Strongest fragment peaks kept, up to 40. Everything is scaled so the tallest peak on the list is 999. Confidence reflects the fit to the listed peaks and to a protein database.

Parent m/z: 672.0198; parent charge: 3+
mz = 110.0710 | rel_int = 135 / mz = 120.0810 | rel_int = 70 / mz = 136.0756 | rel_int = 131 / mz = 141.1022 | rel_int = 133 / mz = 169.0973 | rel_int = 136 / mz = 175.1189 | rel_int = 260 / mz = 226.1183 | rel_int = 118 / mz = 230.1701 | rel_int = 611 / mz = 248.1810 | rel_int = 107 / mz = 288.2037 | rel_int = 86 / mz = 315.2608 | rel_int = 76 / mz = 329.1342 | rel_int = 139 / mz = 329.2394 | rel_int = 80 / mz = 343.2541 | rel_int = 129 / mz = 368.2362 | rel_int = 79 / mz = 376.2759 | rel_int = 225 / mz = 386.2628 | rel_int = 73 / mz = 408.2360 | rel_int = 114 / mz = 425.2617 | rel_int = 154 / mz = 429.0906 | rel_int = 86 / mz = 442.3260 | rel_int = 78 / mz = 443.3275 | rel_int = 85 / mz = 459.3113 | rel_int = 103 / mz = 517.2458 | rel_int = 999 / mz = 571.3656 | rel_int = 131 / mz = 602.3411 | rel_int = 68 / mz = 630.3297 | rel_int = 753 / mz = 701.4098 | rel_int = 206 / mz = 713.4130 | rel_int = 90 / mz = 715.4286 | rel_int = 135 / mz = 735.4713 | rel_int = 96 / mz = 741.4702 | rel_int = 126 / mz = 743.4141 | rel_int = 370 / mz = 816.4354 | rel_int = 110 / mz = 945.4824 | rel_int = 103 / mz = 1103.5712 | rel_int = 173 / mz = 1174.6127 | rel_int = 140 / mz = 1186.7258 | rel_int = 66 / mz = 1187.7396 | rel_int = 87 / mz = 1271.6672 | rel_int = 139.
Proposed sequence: (+229.16)-GDDLLPAGTEDYIHIR
Confidence: 0.99
Mods: a TMT 6/10/11-plex tag on the N-terminus; Elemental formula: C86[13C]4H141N22[15N]O29; Calculated mass: 2013.0370 Da; Precursor error: +0.3 ppm; Matched intensity: 63%; Cleavages seen: 9 of 15; Observed mass: 2013.038 Da; Order not shown by the fragments: G1-D3, P6-T9, Y12-I13
Peak identities:
mz = 110.0710 | rel_int = 135 | assignment = immonium H / mz = 120.0810 | rel_int = 70 | assignment = unknown / mz = 136.0756 | rel_int = 131 | assignment = immonium Y / mz = 141.1022 | rel_int = 133 | assignment = int PA-28 / mz = 169.0973 | rel_int = 136 | assignment = int PA / mz = 175.1189 | rel_int = 260 | assignment = y1 / mz = 226.1183 | rel_int = 118 | assignment = int PAG / mz = 230.1701 | rel_int = 611 | assignment = whole tag / mz = 248.1810 | rel_int = 107 | assignment = unknown / mz = 288.2037 | rel_int = 86 | assignment = y2 / mz = 315.2608 | rel_int = 76 | assignment = unknown / mz = 329.1342 | rel_int = 139 | assignment = unknown / mz = 329.2394 | rel_int = 80 | assignment = unknown / mz = 343.2541 | rel_int = 129 | assignment = unknown / mz = 368.2362 | rel_int = 79 | assignment = unknown / mz = 376.2759 | rel_int = 225 | assignment = unknown / mz = 386.2628 | rel_int = 73 | assignment = unknown / mz = 408.2360 | rel_int = 114 | assignment = y3-17 / mz = 425.2617 | rel_int = 154 | assignment = y3 / mz = 429.0906 | rel_int = 86 | assignment = unknown / mz = 442.3260 | rel_int = 78 | assignment = unknown / mz = 443.3275 | rel_int = 85 | assignment = unknown / mz = 459.3113 | rel_int = 103 | assignment = unknown / mz = 517.2458 | rel_int = 999 | assignment = b3 / mz = 571.3656 | rel_int = 131 | assignment = unknown / mz = 602.3411 | rel_int = 68 | assignment = unknown / mz = 630.3297 | rel_int = 753 | assignment = b4 / mz = 701.4098 | rel_int = 206 | assignment = y5 / mz = 713.4130 | rel_int = 90 | assignment = unknown / mz = 715.4286 | rel_int = 135 | assignment = unknown / mz = 735.4713 | rel_int = 96 | assignment = unknown / mz = 741.4702 | rel_int = 126 | assignment = unknown / mz = 743.4141 | rel_int = 370 | assignment = b5 / mz = 816.4354 | rel_int = 110 | assignment = y6 / mz = 945.4824 | rel_int = 103 | assignment = y7 / mz = 1103.5712 | rel_int = 173 | assignment = unknown / mz = 1174.6127 | rel_int = 140 | assignment = unknown / mz = 1186.7258 | rel_int = 66 | assignment = unknown / mz = 1187.7396 | rel_int = 87 | assignment = unknown / mz = 1271.6672 | rel_int = 139 | assignment = unknown.

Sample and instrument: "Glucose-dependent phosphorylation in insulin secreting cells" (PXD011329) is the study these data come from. Species of origin: Rattus norvegicus. Recorded for this sample: strain: INS-1E; material: cell lysate; medium: Krebs-Ringer bicarbonate HEPES buffer; multiplexed conditions: high glucose 16.7 mM and low glucose 2.5 mM at 5, 30 and 60 min. Cleavage enzyme: trypsin. The peptides were measured on LTQ Orbitrap Elite.